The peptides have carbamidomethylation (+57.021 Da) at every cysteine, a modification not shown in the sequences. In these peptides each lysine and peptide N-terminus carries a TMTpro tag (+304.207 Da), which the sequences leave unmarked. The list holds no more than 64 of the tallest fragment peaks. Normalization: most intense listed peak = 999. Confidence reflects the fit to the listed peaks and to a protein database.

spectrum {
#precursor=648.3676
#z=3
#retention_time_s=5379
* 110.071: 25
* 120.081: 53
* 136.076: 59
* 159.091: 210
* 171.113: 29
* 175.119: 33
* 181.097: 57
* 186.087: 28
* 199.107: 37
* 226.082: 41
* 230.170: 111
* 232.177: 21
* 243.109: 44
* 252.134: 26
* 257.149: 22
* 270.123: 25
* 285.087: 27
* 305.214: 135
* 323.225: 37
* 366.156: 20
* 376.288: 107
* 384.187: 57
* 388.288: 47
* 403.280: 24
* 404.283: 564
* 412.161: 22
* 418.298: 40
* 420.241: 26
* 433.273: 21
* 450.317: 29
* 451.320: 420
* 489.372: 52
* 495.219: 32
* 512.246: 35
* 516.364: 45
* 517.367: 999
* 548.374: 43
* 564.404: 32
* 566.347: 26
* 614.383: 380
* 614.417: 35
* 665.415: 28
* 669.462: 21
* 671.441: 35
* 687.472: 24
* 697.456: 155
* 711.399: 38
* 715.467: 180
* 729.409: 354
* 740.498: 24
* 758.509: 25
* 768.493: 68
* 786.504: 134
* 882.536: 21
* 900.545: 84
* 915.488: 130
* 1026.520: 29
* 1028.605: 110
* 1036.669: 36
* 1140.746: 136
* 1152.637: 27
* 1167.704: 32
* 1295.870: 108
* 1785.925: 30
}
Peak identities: {"y1": 451.320, "y2": 614.383, "y3": 729.409, "y4": 915.488, "b1": 404.283, "b2": 517.367, "b3": 614.417, "b4": 715.467, "b5": 786.504, "b6": 900.545, "b7": 1028.605, "y3-18": 711.399, "y5-17": 1026.520, "b4-18": 697.456, "b5-18": 768.493, "b6-18": 882.536, "a1": 376.288, "a2": 489.372, "a4": 687.472, "a5": 758.509, "int PT-28": 171.113, "int PT-18": 181.097, "int AN": 186.087, "int PT": 199.107, "int NQ": 243.109, "int PTAN": 384.187, "int PTANQ": 512.246, "immonium Y": 136.076, "immonium W": 159.091, "tag ion": 305.214}
First choice: VIPTANQWDYK (prob. 99%)
Calculated mass: 1942.0809 Da
Error: +0.0 ppm
Protein's organism: Mus musculus
Measured neutral mass: 1942.081 Da
Order not fixed by the main ion series: none

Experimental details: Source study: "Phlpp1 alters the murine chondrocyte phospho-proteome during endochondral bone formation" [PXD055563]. The sample was prepared from Mus musculus. Digestion protease: trypsin. Source instrument: Orbitrap Fusion Lumos.